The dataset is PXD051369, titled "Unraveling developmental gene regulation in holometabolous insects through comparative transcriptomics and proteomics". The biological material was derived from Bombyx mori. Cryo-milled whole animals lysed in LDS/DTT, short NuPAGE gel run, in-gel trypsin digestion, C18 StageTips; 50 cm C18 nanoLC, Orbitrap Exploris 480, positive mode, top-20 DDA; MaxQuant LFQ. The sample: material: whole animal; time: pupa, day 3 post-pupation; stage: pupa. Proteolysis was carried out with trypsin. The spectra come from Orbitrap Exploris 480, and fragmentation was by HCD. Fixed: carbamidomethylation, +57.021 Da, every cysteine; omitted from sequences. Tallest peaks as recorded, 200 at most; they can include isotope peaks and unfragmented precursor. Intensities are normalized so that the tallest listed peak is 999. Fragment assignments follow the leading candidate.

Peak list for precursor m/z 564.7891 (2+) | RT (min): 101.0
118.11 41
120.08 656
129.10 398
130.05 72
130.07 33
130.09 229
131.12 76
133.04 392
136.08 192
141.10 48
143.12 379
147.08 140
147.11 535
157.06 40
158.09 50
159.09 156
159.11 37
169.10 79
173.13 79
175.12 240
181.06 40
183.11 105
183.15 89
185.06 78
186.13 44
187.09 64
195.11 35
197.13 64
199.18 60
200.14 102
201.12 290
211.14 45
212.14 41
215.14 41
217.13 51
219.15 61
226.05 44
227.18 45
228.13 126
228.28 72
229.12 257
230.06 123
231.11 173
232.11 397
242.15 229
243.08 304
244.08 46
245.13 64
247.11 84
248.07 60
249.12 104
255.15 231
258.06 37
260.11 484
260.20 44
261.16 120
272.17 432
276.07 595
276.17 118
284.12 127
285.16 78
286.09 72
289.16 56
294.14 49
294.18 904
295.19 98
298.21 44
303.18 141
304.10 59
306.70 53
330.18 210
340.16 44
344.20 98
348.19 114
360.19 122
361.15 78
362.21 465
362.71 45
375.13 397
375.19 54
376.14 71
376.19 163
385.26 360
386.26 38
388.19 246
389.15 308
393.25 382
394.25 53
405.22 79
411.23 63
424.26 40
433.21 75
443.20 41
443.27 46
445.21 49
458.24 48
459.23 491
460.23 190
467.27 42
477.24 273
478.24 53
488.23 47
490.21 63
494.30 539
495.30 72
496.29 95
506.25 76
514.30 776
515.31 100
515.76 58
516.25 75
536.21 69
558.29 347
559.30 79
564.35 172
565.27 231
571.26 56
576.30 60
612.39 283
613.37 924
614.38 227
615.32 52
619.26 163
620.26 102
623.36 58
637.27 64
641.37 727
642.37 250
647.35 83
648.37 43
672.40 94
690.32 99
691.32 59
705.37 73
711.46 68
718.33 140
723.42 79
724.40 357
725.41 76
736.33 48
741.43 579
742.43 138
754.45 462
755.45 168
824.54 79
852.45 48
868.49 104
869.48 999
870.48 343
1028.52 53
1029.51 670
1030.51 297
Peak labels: immonium F 120.08, y1-18 129.10, y1-17 130.09, immonium C(cam) 133.04, y1 147.11, a2 232.11, b2 260.11, y2-18 276.17, y2 294.18, y2 iso1 295.19, internal-FTV-18 330.18, internal-FTV 348.19, b3 375.13, b3 iso1 376.14, internal-N(deam)IF 376.19, y3 393.25, y3 iso1 394.25, internal-N(deam)IFT 477.24, y4 494.30, y4 iso1 495.30, y8-18^2+ 506.25, y5-18 623.36, y5 641.37, y5 iso1 642.37, b6-18 718.33, b6 736.33, y6 754.45, y6 iso1 755.45, y7-17 852.45, y7 869.48, y7 iso1 870.48, y8 1029.51, y8 iso1 1030.51
Top hit: VCN(deam)IFTVFK 90%
Molecular formula: C53H81N11O14S | Theoretical neutral mass: 1127.5685 Da | Error: -4.3 ppm | Matched intensity: 40% | Bonds covered: 8 of 8 | Precursor neutral mass: 1127.564 Da | Stretches of unproven order: none